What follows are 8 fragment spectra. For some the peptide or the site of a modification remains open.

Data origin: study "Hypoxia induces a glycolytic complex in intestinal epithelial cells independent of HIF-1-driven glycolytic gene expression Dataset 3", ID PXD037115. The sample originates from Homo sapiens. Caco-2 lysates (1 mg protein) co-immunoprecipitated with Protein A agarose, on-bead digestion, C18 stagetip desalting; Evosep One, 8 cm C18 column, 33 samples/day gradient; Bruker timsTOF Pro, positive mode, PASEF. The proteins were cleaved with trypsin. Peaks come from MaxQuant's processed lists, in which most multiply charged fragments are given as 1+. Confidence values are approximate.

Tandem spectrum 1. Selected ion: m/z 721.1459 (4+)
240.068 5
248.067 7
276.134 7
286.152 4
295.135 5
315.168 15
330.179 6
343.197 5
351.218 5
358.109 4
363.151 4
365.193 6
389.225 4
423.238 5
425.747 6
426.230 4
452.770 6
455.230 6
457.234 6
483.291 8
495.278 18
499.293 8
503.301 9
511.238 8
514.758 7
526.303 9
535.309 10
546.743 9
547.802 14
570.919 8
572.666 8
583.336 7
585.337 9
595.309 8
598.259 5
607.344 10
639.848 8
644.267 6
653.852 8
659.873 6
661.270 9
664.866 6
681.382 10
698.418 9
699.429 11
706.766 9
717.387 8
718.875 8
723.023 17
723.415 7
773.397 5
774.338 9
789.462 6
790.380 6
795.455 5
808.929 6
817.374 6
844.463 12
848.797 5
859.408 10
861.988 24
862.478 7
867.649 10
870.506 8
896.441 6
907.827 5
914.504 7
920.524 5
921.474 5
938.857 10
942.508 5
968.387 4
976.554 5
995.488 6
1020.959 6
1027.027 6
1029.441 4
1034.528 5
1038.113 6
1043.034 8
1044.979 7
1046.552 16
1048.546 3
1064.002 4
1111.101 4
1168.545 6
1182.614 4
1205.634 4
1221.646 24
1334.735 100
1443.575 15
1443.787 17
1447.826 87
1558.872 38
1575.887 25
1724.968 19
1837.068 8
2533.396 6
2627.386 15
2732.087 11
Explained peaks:
423.24	y3 +FTR
595.31	y5 +TA
723.42	y6 +K
1221.65	y11
1334.74	y12 +L
1447.83	y13 +L
1575.89	y14 +Q
861.99	y15(2+) +F
343.20	b4
457.23	b5 +N
585.34	b6 +K
698.42	b7 +I
653.85	b12(2+)
1558.87	y14-NH3
681.38	b7-NH3
514.76	b10-H2O(2+)
315.17	int. ISN
330.18	int. SNK
483.29	int. QLLQ
Proposed sequence: AAISNKITSC(+57.02)IFQLLQEAGIKTAFTR 90%
Mods: carbamidomethylation on C10
Elemental formula: C128H213N35O38S
Calculated monoisotopic mass: 2880.5531 Da
Error: +0.5 ppm
Intensity explained: 40%
Backbone bonds with an ion: 12 of 25
Observed mass: 2880.554 Da

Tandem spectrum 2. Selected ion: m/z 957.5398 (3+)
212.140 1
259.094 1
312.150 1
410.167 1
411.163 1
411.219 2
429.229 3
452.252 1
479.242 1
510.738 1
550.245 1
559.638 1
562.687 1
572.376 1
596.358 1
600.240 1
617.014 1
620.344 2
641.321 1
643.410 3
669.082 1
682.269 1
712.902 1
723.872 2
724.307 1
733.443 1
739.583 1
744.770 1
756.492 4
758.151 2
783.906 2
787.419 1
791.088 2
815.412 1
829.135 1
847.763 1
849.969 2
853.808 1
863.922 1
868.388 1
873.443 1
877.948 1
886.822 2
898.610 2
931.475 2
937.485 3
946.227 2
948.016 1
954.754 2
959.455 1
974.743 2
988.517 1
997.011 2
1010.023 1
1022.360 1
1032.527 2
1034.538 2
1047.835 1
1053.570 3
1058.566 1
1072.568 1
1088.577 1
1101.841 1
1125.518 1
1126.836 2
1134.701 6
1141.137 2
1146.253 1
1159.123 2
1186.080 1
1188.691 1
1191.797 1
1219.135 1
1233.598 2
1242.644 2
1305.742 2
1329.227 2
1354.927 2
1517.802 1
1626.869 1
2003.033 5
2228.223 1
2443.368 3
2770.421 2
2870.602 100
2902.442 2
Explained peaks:
572.38	y6
643.41	y7 +A
756.49	y8 +L
1134.70	y11 +HQL
596.36	y12(2+) +G
886.82	y25(3+)
429.23	b4
783.91	b14(2+)
937.49	b17(2+) +LGH
2228.22	b20 +QLL
411.22	b4-H2O
1072.57	b10-NH3
2870.60	p
Proposed sequence: VLSEPNPRPVFGIC(+57.02)LGHQLLALAIGAK 90%
Mods: carbamidomethylation on C14
Elemental formula: C131H216N36O34S
Calculated monoisotopic mass: 2869.6000 Da
Error: -0.9 ppm
Intensity explained: 54%
Backbone bonds with an ion: 9 of 26
Observed mass: 2869.598 Da

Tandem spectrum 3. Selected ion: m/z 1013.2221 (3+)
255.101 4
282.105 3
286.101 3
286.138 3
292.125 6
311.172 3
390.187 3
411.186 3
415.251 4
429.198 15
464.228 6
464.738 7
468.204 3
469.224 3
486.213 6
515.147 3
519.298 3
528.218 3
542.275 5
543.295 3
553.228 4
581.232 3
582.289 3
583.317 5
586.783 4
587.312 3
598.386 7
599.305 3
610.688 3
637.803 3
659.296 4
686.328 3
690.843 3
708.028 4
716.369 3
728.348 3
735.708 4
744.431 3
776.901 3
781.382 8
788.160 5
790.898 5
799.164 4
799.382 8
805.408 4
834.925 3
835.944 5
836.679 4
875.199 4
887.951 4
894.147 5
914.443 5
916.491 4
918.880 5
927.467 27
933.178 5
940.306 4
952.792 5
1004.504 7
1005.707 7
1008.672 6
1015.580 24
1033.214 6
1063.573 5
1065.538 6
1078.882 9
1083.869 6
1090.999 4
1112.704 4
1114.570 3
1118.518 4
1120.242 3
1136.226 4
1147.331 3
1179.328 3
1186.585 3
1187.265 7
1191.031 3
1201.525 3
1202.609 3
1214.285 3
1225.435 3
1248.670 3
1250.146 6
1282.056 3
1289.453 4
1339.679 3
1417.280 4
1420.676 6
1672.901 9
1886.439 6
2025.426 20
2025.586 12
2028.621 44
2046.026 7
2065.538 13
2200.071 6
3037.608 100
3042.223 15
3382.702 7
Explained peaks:
835.94	y13(2+)
1063.57	y18(2+)
1248.67	y22(2+)
429.20	b4
542.28	b5 +L
599.31	b6 +G
728.35	b7 +E
799.38	b8 +A
411.19	b4-H2O
781.38	b8-H2O
3037.61	p
Proposed sequence: EIADLGEALATAVIPQWQKDELRETLK 90%
Mods: none
Elemental formula: C135H221N35O44
Calculated monoisotopic mass: 3036.6132 Da
Error: +10.3 ppm
Intensity explained: 24%
Backbone bonds with an ion: 7 of 26
Observed mass: 3036.644 Da

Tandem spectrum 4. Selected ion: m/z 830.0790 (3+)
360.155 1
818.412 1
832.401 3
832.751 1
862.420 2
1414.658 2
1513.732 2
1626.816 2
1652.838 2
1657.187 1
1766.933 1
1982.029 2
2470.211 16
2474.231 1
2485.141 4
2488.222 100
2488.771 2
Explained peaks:
862.42	y8
1766.93	y16
1982.03	y18 +SQ
1414.66	b12
1513.73	b13 +V
1626.82	b14 +I
360.16	b3-H2O
2488.22	p
Proposed sequence: EFTESQLQEGKHVIGLQMGSNR 60%
Observed mass: 2487.215 Da

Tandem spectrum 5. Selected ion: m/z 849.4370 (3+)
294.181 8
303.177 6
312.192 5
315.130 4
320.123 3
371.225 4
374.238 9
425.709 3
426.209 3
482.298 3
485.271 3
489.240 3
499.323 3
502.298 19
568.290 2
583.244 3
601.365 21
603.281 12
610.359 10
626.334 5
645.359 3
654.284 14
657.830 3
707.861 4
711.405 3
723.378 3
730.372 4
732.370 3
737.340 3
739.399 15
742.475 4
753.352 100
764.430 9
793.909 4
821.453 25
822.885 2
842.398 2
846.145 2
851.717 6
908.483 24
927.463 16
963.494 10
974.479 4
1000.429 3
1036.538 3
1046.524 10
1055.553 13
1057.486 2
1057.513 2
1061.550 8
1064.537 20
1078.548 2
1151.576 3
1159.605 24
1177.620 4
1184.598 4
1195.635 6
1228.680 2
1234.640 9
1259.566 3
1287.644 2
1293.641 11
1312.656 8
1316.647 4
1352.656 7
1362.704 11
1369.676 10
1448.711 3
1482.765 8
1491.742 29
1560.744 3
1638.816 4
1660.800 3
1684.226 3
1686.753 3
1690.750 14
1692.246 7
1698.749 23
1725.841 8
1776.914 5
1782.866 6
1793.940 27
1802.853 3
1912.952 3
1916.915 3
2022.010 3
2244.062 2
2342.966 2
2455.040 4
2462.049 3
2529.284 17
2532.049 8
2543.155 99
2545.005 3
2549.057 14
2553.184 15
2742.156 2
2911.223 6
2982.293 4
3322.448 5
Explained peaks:
374.24	y3 +QVK
502.30	y4 +Q
601.37	y5 +V
764.43	y6 +Y
821.45	y7 +G
908.48	y8 +S
1055.55	y9 +F
1184.60	y10 +E
1312.66	y11 +Q
1369.68	y12 +G
1482.77	y13 +L
1793.94	y16 +PLT
583.24	b5
654.28	b6 +A
753.35	b7 +V
425.71	b8(2+) +P
963.49	b9 +L
1064.54	b10 +T
1177.62	b11 +L
1234.64	b12 +G
1362.70	b13 +Q
1491.74	b14 +E
1638.82	b15 +F
1725.84	b16 +S
1782.87	b17 +G
485.27	y4-NH3
1352.66	y12-NH3
1776.91	y16-NH3
1046.52	b10-H2O
1159.61	b11-H2O
1036.54	a10
294.18	int. PLT-H2O
312.19	int. PLT
315.13	int. QDA
482.30	int. PLTLG
610.36	int. PLTLGQ
Proposed sequence: THTQDAVPLTLGQEFSGYVQQVK 99%
Mods: none
Elemental formula: C113H176N30O37
Calculated monoisotopic mass: 2545.2813 Da
Error: +3.1 ppm
Intensity explained: 53%
Backbone bonds with an ion: 16 of 22
Observed mass: 2545.289 Da

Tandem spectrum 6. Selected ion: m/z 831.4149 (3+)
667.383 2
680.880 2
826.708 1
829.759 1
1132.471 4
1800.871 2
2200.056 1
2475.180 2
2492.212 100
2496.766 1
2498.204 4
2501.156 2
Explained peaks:
1132.47	y10
1800.87	y17
680.88	b13(2+)
2492.21	p
Proposed sequence: YKSEALGVGDVKLPC(+57.02)EMDAQGPK 60%
Observed mass: 2491.223 Da

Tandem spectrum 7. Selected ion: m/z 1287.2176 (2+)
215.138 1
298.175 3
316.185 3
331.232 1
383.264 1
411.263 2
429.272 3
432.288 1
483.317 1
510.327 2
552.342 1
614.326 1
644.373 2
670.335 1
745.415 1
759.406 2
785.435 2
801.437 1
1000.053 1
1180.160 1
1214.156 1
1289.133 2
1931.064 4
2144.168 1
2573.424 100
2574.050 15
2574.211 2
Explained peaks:
331.23	y3 +IAK
432.29	y4 +T
1931.06	y19
1180.16	y23(2+)
215.14	b2 +TL
316.19	b3 +T
429.27	b4 +I
801.44	b8
759.41	b15(2+)
1214.16	b24(2+)
298.18	b3-H2O
411.26	b4-H2O
510.33	b5-H2O
2573.42	p
Proposed sequence: TLTIVDTGIGMTKADLINNLGTIAK 45%; else TLTLVDTGIGMTKADLINNLGTIAK 45%
Observed mass: 2572.421 Da

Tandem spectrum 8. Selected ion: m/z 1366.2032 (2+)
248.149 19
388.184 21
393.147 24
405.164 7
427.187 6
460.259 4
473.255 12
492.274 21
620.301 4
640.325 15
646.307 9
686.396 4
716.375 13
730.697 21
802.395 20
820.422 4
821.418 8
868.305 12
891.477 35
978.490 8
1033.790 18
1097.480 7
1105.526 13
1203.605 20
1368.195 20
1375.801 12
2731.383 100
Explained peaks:
891.48	y7
978.49	y8 +S
620.30	b5
820.42	b7 +TV
802.40	b7-H2O
2731.38	p
Proposed sequence: EVDIYTVKVEDLTFTSPFC(+57.02)LQVK 60%
Observed mass: 2730.392 Da